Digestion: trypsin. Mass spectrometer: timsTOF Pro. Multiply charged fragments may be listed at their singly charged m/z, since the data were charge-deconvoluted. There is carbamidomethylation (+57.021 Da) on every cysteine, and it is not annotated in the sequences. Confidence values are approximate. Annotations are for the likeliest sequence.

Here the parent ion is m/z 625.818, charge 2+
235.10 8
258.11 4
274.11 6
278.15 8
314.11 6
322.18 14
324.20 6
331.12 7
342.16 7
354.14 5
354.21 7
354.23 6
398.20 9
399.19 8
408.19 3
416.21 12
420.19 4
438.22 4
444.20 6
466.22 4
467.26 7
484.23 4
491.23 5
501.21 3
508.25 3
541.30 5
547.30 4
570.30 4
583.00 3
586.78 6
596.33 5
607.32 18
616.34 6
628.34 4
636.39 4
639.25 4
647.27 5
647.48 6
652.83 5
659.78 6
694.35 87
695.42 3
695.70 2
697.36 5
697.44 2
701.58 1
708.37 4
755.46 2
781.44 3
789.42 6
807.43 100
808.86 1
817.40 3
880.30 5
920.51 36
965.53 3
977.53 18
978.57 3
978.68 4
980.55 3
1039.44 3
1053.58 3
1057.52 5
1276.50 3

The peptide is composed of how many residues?
The peptide has 12 residues.

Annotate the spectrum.
- 807.43: y7
- 694.35: y6
- 920.51: y8
- 977.53: y9
- 607.32: y5
- 322.18: y2
- 416.21: a5
- 331.12: b4
- 444.20: b5
- 789.42: y7-H2O
- 491.23: y4-NH3
- 420.19: y3-NH3
- 508.25: y4

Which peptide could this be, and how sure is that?
N[Deamidated]GTGLLSVADFR
Estimated confidence: strong

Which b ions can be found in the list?
b4 and b5.

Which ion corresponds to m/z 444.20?
The peak at m/z 444.20 is the ion b5, which here means the first 5 residues (NGTGL), charge 1+.

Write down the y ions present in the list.
y2, y4, y5, y6, y7, y8 and y9.

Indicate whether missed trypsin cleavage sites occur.
None.